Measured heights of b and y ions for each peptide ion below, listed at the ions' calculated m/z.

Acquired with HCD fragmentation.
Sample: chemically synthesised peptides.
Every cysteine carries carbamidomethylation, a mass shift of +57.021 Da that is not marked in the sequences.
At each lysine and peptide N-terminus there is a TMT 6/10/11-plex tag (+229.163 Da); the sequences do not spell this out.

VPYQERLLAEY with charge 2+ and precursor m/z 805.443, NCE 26
moz:1281.647 | int:1000 | id:y10; moz:329.239 | int:550 | id:b1; moz:714.906 | int:230 | id:b10^2
moz:650.385 | int:50 | id:b9^2; moz:764.430 | int:50 | id:y6; moz:641.327 | int:40 | id:y10^2
moz:501.782 | int:30 | id:b6^2; moz:614.866 | int:30 | id:b8^2; moz:846.456 | int:30 | id:b5
moz:558.324 | int:20 | id:b7^2; moz:717.413 | int:20 | id:b4; moz:1021.531 | int:20 | id:y8
moz:1184.595 | int:20 | id:y9; moz:182.081 | int:10 | id:y1; moz:893.473 | int:10 | id:y7

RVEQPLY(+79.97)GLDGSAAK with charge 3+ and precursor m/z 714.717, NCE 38
moz:662.403 | int:1000 | id:y5; moz:476.793 | int:960 | id:b6^2; moz:447.313 | int:740 | id:y2
moz:598.307 | int:730 | id:b7^2; moz:626.818 | int:720 | id:b8^2; moz:777.430 | int:690 | id:y6
moz:420.250 | int:650 | id:b5^2; moz:376.276 | int:620 | id:y1; moz:371.724 | int:590 | id:b4^2
moz:518.350 | int:540 | id:y3; moz:740.874 | int:530 | id:b10^2; moz:742.441 | int:440 | id:b4
moz:614.382 | int:340 | id:b3; moz:947.536 | int:330 | id:y8; moz:605.382 | int:310 | id:y4
moz:307.695 | int:280 | id:b3^2; moz:683.360 | int:230 | id:b9^2; moz:386.271 | int:150 | id:b1
moz:769.384 | int:100 | id:b11^2; moz:890.514 | int:100 | id:y7; moz:952.578 | int:90 | id:b6
moz:1190.566 | int:70 | id:y9; moz:1252.629 | int:70 | id:b8; moz:193.639 | int:60 | id:b1^2
moz:485.340 | int:60 | id:b2; moz:1400.702 | int:60 | id:y11; moz:1195.607 | int:40 | id:b7
moz:812.900 | int:30 | id:b12^2; moz:848.419 | int:30 | id:b13^2; moz:1480.740 | int:20 | id:b10
moz:883.937 | int:10 | id:b14^2

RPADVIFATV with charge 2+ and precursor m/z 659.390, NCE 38
moz:514.808 | int:1000 | id:b7^2; moz:441.274 | int:800 | id:b6^2; moz:550.324 | int:640 | id:y5
moz:219.134 | int:470 | id:y2; moz:384.732 | int:450 | id:b5^2; moz:669.388 | int:300 | id:b4
moz:881.541 | int:250 | id:b6; moz:768.457 | int:210 | id:b5; moz:386.271 | int:120 | id:b1
moz:600.851 | int:120 | id:b9^2; moz:1028.609 | int:120 | id:b7; moz:1099.646 | int:90 | id:b8
moz:118.086 | int:80 | id:y1; moz:290.171 | int:30 | id:y3

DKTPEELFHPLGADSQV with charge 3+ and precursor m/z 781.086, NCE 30
moz:709.900 | int:1000 | id:b8^2; moz:778.430 | int:730 | id:b9^2; moz:636.366 | int:610 | id:b7^2
moz:579.824 | int:350 | id:b6^2; moz:786.399 | int:210 | id:y8; moz:345.197 | int:140 | id:b1
moz:402.255 | int:100 | id:b3^2; moz:1418.793 | int:100 | id:b8; moz:515.303 | int:80 | id:b5^2
moz:883.498 | int:80 | id:b11^2; moz:1005.041 | int:70 | id:b14^2; moz:246.145 | int:60 | id:y2
moz:1048.557 | int:40 | id:b15^2; moz:118.086 | int:30 | id:y1; moz:803.503 | int:30 | id:b3
moz:826.956 | int:30 | id:b10^2; moz:912.009 | int:30 | id:b12^2; moz:947.527 | int:30 | id:b13^2
moz:1271.725 | int:30 | id:b7; moz:333.177 | int:20 | id:y3; moz:351.731 | int:20 | id:b2^2
moz:576.262 | int:20 | id:y6; moz:702.455 | int:20 | id:b2; moz:1112.586 | int:20 | id:b16^2
moz:1158.641 | int:20 | id:b6; moz:1555.852 | int:20 | id:b9

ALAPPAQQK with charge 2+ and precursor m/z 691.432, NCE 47
moz:301.207 | int:1000 | id:b1; moz:414.291 | int:770 | id:b2; moz:376.276 | int:480 | id:y1
moz:485.328 | int:390 | id:b3; moz:800.483 | int:190 | id:y5; moz:897.536 | int:180 | id:y6
moz:504.334 | int:170 | id:y2; moz:703.430 | int:120 | id:y4; moz:632.393 | int:80 | id:y3
moz:400.745 | int:40 | id:y5^2

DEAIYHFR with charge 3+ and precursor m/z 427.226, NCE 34
moz:545.277 | int:1000 | id:b3; moz:474.240 | int:600 | id:b2; moz:622.310 | int:530 | id:y4
moz:459.246 | int:510 | id:y3; moz:322.187 | int:300 | id:y2; moz:658.361 | int:300 | id:b4
moz:230.127 | int:270 | id:y3^2; moz:175.119 | int:180 | id:y1; moz:345.197 | int:150 | id:b1
moz:311.658 | int:110 | id:y4^2; moz:735.394 | int:50 | id:y5; moz:821.424 | int:50 | id:b5
moz:368.200 | int:10 | id:y5^2; moz:806.431 | int:10 | id:y6

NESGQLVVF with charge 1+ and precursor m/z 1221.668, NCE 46
moz:344.213 | int:1000 | id:b1; moz:473.256 | int:860 | id:b2; moz:617.309 | int:850 | id:b4
moz:745.368 | int:690 | id:b5; moz:560.288 | int:640 | id:b3; moz:858.452 | int:40 | id:b6

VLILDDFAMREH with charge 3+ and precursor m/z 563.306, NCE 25
moz:555.407 | int:1000 | id:b3; moz:643.298 | int:590 | id:y5; moz:572.261 | int:540 | id:y4
moz:898.545 | int:530 | id:b6; moz:395.687 | int:480 | id:y6^2; moz:453.200 | int:380 | id:y7^2
moz:766.921 | int:380 | id:b11^2; moz:156.077 | int:320 | id:y1; moz:442.323 | int:250 | id:b2
moz:783.518 | int:210 | id:b5; moz:668.491 | int:200 | id:b4; moz:510.714 | int:190 | id:y8^2
moz:322.153 | int:160 | id:y5^2; moz:1020.420 | int:160 | id:y8; moz:790.366 | int:150 | id:y6
moz:441.220 | int:140 | id:y3; moz:567.256 | int:110 | id:y9^2; moz:905.393 | int:110 | id:y7
moz:286.634 | int:70 | id:y4^2; moz:702.400 | int:70 | id:b10^2; moz:1045.613 | int:50 | id:b7
moz:285.119 | int:40 | id:y2; moz:329.239 | int:40 | id:b1; moz:1116.650 | int:30 | id:b8
moz:680.340 | int:20 | id:y11^2; moz:1133.504 | int:20 | id:y9